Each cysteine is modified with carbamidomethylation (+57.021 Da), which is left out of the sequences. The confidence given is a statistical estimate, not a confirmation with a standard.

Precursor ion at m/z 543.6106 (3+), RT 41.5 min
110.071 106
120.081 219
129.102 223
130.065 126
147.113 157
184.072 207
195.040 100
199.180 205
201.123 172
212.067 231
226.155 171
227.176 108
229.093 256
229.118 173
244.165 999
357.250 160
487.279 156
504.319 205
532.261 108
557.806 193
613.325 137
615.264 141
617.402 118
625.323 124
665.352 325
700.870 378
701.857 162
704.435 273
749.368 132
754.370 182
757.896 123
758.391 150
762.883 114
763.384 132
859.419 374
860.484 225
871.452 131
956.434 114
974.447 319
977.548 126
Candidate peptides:
1. NNASQHSWSLFLPK (prob. 0.99)
Mods: none; Theoretical neutral mass: 1627.8107 Da; Mass error: -0.4 ppm; Bonds covered: 11 of 13; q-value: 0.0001; Neutral mass: 1627.810 Da; Residues whose order the peaks leave open: S4-Q5, S7-W8
Interpreted peaks: y_1 147.113; y_2 244.165; y_3 357.250; y_4 504.319; y_5 617.402; y_6 704.435; y_8 977.548; y_9²⁺ 557.806; y_11²⁺ 665.352; y_12²⁺ 700.870; y_13²⁺ 757.896; b_2 229.093; y_1-H2O 129.102; y_2-H2O 226.155; y_10-NH3²⁺ 613.325; b_2-NH3 212.067; internal SL 201.123; imm. H 110.071; imm. F 120.081; y_13²⁺ M+1 758.391

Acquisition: Sample details: run type: standard; material: synthetic tryptic peptide pool. Fragmentation by HCD; spectra measured on Orbitrap Fusion ETD. The peptides are synthetic standards.